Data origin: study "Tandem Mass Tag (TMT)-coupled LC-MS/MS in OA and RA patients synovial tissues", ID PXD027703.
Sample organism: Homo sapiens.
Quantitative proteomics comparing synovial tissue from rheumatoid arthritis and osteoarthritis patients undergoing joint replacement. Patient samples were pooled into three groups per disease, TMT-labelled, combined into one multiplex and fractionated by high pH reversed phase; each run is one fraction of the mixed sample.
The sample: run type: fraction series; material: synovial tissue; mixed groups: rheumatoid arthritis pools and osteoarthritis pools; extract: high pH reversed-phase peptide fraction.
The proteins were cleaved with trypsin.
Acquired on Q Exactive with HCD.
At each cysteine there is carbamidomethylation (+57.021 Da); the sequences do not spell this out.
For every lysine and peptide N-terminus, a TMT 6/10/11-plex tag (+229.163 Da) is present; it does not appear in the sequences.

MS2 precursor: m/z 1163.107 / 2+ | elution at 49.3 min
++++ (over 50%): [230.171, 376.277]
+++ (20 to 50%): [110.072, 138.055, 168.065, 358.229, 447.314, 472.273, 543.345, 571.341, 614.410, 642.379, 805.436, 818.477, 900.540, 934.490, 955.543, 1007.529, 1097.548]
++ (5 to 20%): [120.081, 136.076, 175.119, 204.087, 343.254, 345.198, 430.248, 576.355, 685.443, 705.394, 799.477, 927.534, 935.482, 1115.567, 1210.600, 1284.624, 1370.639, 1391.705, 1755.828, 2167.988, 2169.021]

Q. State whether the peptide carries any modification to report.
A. Nope.

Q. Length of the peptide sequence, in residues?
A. 15 amino acid residues.

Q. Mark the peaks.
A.
- y(1)+, 376.277
- y(2)+, 447.314
- y(3)+, 576.355
- y(4)+, 705.394
- y(5)+, 818.477
- y(6)+, 955.543
- y(7)+, 1115.567
- y(9)+, 1391.705
- b(1)+, 358.229
- b(2)+, 472.273
- b(3)+, 571.341
- b(4)+, 642.379
- b(5)+, 805.436
- b(6)+, 934.490
- b(7)+, 1097.548
- a(3)+, 543.345
- immonium H, 110.072
- immonium Y, 136.076
- tag ion, 230.171

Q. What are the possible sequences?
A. QNVAYEYLCHLEEAK (almost certain)

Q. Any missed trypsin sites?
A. Missed sites: 0.